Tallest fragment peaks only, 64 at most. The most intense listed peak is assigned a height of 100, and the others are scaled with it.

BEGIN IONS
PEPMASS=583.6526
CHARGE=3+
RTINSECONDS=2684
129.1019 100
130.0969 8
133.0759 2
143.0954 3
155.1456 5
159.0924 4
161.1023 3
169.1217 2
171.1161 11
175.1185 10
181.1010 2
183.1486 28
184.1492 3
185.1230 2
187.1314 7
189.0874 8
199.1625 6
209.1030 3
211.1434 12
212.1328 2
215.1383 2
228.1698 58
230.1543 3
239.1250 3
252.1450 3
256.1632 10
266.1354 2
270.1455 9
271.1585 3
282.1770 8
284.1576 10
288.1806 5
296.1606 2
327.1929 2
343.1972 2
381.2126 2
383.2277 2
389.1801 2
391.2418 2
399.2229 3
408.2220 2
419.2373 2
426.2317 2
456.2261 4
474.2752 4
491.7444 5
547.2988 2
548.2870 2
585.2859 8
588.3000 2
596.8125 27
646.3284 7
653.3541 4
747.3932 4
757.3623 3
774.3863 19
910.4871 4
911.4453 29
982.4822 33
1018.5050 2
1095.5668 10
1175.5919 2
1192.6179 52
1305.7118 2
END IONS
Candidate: unknown
Neutral mass: 1747.936 Da

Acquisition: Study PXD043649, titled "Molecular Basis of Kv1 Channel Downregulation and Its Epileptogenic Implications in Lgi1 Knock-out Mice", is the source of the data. The origin of the sample is Mus musculus. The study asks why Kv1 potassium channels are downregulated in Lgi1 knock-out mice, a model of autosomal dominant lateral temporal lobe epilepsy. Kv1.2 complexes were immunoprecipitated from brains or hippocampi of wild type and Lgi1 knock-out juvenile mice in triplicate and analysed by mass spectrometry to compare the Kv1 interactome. The sample: extract: anti-Kv1.2 immunoprecipitate (CHAPS-solubilised). The protease here was trypsin. MS used: Q Exactive.